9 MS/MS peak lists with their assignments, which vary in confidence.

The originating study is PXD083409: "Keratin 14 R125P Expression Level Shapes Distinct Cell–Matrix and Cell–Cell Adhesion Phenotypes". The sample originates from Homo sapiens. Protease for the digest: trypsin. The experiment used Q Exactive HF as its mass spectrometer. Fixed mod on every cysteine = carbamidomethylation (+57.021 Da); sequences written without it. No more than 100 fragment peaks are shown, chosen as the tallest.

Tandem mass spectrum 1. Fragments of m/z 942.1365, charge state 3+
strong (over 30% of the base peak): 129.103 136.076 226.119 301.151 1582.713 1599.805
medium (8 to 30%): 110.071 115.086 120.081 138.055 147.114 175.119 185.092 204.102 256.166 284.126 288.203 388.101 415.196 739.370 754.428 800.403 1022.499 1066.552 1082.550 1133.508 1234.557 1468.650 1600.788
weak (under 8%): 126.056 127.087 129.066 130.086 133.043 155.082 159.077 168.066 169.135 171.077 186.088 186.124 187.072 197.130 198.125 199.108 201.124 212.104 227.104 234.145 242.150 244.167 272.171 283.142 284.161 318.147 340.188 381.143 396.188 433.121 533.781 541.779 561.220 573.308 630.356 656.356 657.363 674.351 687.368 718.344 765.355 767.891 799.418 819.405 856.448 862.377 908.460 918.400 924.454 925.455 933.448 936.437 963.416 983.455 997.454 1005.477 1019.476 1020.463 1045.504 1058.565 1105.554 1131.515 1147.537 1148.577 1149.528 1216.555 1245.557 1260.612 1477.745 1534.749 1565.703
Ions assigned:
y1-H2O	129.103
y1-NH3	130.086
imm Y	136.076
y1	147.114
b2	186.088
y2	234.145
y11^2	541.779
y6	630.356
y7	687.368
y15^2	739.370
y16^2	767.891
b8	799.418
b10-H2O	1045.504
y11	1082.550
y15	1477.745
y16	1534.749
Peptide: QGLLQGMAYTVQGPP[Oxidation]GQP[Oxidation]GPQGP[Oxidation]P[Oxidation]GISK
Probability: 35%
Close rivals: nothing close

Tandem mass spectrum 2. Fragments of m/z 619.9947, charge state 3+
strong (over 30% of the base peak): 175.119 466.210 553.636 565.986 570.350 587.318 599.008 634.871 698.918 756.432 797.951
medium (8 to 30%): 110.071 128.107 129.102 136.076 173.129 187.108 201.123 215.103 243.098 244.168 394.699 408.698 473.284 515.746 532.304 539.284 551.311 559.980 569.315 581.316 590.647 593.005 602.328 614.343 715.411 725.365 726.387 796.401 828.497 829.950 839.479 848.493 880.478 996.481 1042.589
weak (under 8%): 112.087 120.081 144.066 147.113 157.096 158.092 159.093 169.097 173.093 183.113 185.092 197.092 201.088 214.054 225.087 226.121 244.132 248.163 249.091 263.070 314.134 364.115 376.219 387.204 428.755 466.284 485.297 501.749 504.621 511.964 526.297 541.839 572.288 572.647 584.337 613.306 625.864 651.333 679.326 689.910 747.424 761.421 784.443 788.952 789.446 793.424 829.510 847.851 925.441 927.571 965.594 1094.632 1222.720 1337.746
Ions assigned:
imm H	110.071
imm R-NH3	112.087
y1-NH3	158.092
y1	175.119
b8^2	408.698
b9^2	466.210
y5	473.284
b10^2	515.746
b11^2	572.288
y6	602.328
a7	651.333
b7	679.326
y7	715.411
y8	828.497
y9	927.571
y10	1042.589
Peptide: GGRH[Oxidation]PSAHDVILEGAGLR
Probability: 20%
Close rivals: GGRHP[Oxidation]SAHDVILEGAGLR (15%)

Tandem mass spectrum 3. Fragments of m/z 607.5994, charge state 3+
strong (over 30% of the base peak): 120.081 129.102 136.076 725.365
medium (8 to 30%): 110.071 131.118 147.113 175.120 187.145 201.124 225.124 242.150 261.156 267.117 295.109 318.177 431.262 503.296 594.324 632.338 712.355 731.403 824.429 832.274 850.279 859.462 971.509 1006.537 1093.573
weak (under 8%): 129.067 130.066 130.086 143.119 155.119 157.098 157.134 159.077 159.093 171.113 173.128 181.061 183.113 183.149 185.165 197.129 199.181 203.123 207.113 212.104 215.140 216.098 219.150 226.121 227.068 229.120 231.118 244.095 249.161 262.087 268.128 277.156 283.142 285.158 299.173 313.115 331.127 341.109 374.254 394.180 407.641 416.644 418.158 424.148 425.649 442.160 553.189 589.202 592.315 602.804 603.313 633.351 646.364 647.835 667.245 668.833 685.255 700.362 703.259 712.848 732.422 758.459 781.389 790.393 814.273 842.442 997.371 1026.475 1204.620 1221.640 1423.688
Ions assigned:
imm F	120.081
y1-H2O	129.102
y1-NH3	130.086
imm Y	136.076
internal LG-CO	143.119
y1	147.113
internal GT	159.077
internal LG	171.113
internal VM-CO	203.123
internal GGT	216.098
b2-H2O	227.068
internal VM	231.118
internal EN	244.095
internal YL-CO	249.161
y2	261.156
internal NM[Oxidation]	262.087
internal M[Oxidation]F-CO	267.117
internal YL	277.156
internal LGN	285.158
internal M[Oxidation]F	295.109
y3	318.177
internal N[Deamidated]GGT	331.127
b4-H2O	341.109
internal M[Oxidation]FV	394.180
y4	431.262
b5-H2O	442.160
b6	589.202
y5	594.324
b7-H2O	685.255
b7	703.259
y6	725.365
y7	824.429
b8-H2O	832.274
b8	850.279
y8	971.509
b9	997.371
Peptide: EN[Deamidated]GGTENM[Oxidation]FVMYLGNK
Probability: 90%
Close rivals: nothing close
Intensity explained: 54%

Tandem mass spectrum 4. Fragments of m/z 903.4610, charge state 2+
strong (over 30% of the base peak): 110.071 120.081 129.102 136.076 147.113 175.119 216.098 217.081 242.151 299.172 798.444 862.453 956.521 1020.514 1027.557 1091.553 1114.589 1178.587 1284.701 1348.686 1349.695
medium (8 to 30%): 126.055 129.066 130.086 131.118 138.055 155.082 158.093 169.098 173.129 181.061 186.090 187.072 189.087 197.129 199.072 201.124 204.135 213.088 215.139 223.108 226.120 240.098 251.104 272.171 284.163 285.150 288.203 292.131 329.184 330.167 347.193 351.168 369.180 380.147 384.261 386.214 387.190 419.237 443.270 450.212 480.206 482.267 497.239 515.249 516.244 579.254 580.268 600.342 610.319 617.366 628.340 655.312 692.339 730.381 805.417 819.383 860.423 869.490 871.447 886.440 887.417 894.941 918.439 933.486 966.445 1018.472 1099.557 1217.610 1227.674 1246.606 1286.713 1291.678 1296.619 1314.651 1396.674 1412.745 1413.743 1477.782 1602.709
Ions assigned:
y1-NH3	158.093
y1	175.119
a2	189.087
b2-H2O	199.072
internal SAG	216.098
b2	217.081
internal AGL	242.151
internal LQG	299.172
internal GLSA	329.184
b3	330.167
y3-CH4SO	386.214
y3	450.212
b5-H2O	497.239
b5	515.249
y4	579.254
b6-H2O	610.319
b6	628.340
y5	692.339
y7-CH4SO	798.444
y6	805.417
y7	862.453
y8-CH4SO	869.490
precursor-NH3^2	894.941
y8	933.486
y9-CH4SO	956.521
y9	1020.514
y10-CH4SO	1027.557
y10	1091.553
b12	1114.589
y11	1178.587
b13	1227.674
y13-CH4SO	1284.701
y12	1291.678
y13	1348.686
y13 13C	1349.695
y14-CH4SO	1412.745
y14-CH4SO 13C	1413.743
Peptide: SQ[Deamidated]LQGLSASAGLLEQM[Oxidation]R
Probability: 60%
Close rivals: SQLQ[Deamidated]GLSASAGLLEQM[Oxidation]R (35%)

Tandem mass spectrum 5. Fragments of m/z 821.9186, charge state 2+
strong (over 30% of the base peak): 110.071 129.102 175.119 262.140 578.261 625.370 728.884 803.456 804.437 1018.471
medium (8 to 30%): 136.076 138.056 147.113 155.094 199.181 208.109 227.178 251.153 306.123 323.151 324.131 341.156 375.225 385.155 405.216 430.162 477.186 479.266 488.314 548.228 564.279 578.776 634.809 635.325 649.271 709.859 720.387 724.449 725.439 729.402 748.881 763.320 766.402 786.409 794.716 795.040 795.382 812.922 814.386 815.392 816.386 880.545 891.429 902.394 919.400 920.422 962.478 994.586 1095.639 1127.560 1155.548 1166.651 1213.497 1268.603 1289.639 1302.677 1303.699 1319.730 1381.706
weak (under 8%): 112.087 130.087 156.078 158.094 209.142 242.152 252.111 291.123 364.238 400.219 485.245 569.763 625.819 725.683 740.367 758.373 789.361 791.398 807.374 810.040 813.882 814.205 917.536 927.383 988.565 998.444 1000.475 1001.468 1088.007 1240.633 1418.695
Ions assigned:
imm H	110.071
y1-H2O	129.102
y1-NH3	130.087
y1	147.113
internal LI-CO	199.181
internal LI	227.178
internal HL	251.153
y2	262.140
internal HH[Oxidation]	291.123
b3-H2O	306.123
b3	324.131
internal HLI	364.238
y3	375.225
b4	477.186
internal HLID	479.266
y4	488.314
b5	548.228
b11-NH3^2	569.763
b11^2	578.261
y5	625.370
b12^2	634.809
b6	649.271
y13-NH3^2	720.387
y6	724.449
y13^2	728.884
b14-NH3^2	740.367
b7	763.320
y14^2	786.409
precursor-H2O^2	812.922
b9	919.400
y9	994.586
b10-H2O	1000.475
b10	1018.471
b11	1155.548
y11	1166.651
b12	1268.603
y12-NH3	1302.677
y12	1319.730
b13	1381.706
Peptide: ADHH[Oxidation]ATNGVVHLIDK
Probability: 75%
Close rivals: nothing close

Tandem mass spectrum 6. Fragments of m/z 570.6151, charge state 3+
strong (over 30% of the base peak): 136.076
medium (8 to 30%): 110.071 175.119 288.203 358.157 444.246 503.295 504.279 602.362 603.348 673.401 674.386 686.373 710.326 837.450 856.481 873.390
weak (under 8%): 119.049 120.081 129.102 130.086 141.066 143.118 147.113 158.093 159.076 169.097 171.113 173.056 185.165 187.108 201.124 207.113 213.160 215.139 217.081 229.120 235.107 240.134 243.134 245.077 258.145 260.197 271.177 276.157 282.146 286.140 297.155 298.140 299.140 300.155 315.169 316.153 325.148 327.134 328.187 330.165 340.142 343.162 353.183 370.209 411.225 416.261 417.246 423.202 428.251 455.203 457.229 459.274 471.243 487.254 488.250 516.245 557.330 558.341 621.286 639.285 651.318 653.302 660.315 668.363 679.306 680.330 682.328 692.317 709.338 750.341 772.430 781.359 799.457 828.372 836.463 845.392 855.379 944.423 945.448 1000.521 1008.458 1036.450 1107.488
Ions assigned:
imm H	110.071
imm Y	136.076
internal SA-H2O	141.066
internal AV-CO	143.118
y1-NH3	158.093
internal SA	159.076
internal VS-H2O	169.097
internal AV	171.113
y1	175.119
internal VS	187.108
internal AY-CO	207.113
internal Q[Deamidated]L-CO	215.139
internal SQ[Deamidated]	217.081
internal AY	235.107
internal AVS-H2O	240.134
internal Q[Deamidated]L	243.134
internal AVS	258.145
y2-NH3	271.177
internal PPS	282.146
y2	288.203
internal VSQ[Deamidated]-H2O	298.140
internal YY-CO	299.140
internal VSQ[Deamidated]	316.153
internal YY	327.134
internal SQ[Deamidated]L	330.165
b3-H2O	340.142
internal PPSA	353.183
b3	358.157
y3	417.246
b4	455.203
y4-NH3	487.254
y4	504.279
internal PPSAY	516.245
y5	603.348
b6-H2O	621.286
b6	639.285
y6	674.386
internal PPSAYY	679.306
a7	682.328
b7-H2O	692.317
b7	710.326
y7	837.450
a8	845.392
b8-H2O	855.379
b8	873.390
y8	1000.521
a9	1008.458
b9	1036.450
b10	1107.488
Peptide: GYHPPSAYYAVSQ[Deamidated]LR
Probability: 98%
Close rivals: nothing close
Intensity explained: 68%

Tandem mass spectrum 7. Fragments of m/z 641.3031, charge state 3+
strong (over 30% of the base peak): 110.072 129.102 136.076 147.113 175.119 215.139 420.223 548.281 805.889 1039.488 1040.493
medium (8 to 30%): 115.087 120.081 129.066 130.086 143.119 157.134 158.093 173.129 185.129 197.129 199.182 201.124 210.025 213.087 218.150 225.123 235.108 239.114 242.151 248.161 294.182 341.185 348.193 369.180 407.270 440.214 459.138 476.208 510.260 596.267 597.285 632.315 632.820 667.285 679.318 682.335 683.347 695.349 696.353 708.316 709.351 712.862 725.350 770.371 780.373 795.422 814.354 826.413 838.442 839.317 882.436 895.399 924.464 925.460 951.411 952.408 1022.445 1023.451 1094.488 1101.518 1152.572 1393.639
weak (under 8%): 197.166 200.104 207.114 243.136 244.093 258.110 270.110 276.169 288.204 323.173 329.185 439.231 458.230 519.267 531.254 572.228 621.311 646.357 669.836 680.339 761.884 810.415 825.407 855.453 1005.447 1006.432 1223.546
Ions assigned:
a2	158.093
y1	175.119
b3-NH3	270.110
b4-NH3	369.180
y4	420.223
b5-H2O	439.231
b5-NH3	440.214
y5-NH3	531.254
y5	548.281
y6	679.318
b7-NH3	682.335
y7	780.373
b8-H2O	810.415
b9-NH3	882.436
y8	895.399
y9-H2O	1005.447
y9-NH3	1006.432
y9	1023.451
y10	1094.488
y11	1223.546
Peptide: QGTVALQ[Deamidated]EAQDTMQGTSR
Probability: 60%
Close rivals: Q[Deamidated]GTVALQEAQDTMQGTSR (35%)

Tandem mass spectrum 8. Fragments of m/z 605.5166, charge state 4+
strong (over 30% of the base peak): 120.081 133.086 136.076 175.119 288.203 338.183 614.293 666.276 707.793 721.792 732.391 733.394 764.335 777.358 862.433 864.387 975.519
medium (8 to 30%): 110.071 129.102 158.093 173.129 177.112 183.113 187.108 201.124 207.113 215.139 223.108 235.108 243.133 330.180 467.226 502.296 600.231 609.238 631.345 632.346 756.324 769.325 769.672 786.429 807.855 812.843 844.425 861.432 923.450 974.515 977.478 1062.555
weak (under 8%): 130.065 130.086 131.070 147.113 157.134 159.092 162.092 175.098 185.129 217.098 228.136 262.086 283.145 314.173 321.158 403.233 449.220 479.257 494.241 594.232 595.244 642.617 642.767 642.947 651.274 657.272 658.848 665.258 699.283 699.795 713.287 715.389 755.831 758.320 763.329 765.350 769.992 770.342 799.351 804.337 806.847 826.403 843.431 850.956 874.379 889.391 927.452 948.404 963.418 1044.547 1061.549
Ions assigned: nothing assigned
Peptide: none found

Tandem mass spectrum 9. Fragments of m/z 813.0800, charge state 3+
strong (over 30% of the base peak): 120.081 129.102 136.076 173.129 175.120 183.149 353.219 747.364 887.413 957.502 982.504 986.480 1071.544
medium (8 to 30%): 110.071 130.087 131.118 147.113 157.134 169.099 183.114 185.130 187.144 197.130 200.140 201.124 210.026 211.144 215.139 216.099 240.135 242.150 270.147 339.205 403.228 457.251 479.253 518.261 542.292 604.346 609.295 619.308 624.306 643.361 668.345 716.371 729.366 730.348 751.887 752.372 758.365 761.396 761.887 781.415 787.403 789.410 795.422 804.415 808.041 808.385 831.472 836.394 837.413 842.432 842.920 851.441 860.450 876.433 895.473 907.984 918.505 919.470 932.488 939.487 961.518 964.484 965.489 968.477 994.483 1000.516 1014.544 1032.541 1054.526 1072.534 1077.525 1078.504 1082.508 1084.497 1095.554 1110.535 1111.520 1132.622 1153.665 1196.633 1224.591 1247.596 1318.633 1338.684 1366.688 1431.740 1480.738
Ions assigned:
y1	175.120
b2-NH3	183.114
b2	200.140
internal PIQ	339.205
y3	403.228
y8^2	479.253
y4	518.261
b5	542.292
y5	619.308
y6-H2O	729.366
y6-NH3	730.348
y6	747.364
b7	758.365
b16-NH3^2	837.413
y7-H2O	842.432
y7	860.450
b8	887.413
y8-H2O	939.487
y8	957.502
b9-H2O	968.477
b9	986.480
y9-NH3	1054.526
y9	1071.544
y20-H2O^2	1110.535
y12	1338.684
b13	1366.688
b14	1480.738
Peptide: KANDITDEVLD[Dehydrated]GLNPIQTDVER
Probability: 85%
Close rivals: nothing close
Intensity explained: 35%